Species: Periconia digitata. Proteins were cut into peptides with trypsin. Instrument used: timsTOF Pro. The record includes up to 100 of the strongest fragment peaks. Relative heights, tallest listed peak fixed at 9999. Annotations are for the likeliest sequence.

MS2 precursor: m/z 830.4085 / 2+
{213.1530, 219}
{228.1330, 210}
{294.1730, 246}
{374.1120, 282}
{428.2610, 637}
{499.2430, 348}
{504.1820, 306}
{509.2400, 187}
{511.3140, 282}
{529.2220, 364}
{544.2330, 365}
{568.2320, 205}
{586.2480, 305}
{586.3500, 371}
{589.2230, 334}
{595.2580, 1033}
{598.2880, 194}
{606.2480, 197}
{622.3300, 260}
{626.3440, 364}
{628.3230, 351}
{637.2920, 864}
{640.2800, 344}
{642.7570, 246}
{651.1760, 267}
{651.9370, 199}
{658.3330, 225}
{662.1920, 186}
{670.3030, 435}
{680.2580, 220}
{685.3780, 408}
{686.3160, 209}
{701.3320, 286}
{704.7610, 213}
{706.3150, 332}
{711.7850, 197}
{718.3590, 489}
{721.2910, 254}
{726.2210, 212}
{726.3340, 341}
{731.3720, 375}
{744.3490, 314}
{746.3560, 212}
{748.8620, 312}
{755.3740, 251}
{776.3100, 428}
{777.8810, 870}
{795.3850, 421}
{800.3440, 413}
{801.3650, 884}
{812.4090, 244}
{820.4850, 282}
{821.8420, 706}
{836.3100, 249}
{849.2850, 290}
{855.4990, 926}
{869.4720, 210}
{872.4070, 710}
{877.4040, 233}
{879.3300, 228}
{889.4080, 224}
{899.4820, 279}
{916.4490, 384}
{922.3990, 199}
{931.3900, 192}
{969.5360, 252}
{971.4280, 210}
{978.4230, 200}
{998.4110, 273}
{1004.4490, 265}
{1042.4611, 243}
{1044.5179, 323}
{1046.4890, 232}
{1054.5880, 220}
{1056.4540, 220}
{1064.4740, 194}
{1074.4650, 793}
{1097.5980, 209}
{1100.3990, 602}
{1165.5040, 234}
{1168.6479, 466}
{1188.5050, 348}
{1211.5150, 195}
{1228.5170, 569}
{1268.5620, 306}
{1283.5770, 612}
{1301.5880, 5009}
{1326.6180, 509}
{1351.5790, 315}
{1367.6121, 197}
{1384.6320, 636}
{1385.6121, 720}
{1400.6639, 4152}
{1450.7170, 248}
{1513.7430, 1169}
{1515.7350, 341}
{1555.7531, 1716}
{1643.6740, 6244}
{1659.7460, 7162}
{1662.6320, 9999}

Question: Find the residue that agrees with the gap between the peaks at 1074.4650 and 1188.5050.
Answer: The two peaks differ by 114.0400; this matches asparagine (N), residue mass 114.0429.

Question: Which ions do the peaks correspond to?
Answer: 586.3500 is y5 | 1044.5179 is y10 | 744.3490 is b7 | 801.3650 is b8 | 1074.4650 is b11 | 1188.5050 is b12 | 1301.5880 is b13 | 1400.6639 is b14 | 1513.7430 is b15 | 598.2880 is b6-H2O | 726.3340 is b7-H2O | 1056.4540 is b11-H2O | 1283.5770 is b13-H2O

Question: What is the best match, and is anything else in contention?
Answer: VTNVDSQGSDANIVIQ
Probability: 99%
Could also be: none in contention

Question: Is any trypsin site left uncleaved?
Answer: Zero missed sites.

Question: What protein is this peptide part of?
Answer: Uncharacterized protein (PDIGIT_LOCUS8828, A0A9W4UK71), residues 115 to 130.

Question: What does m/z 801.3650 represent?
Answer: Ion b8 is the peak at m/z 801.3650: the first 8 residues (VTNVDSQG), charge 1+.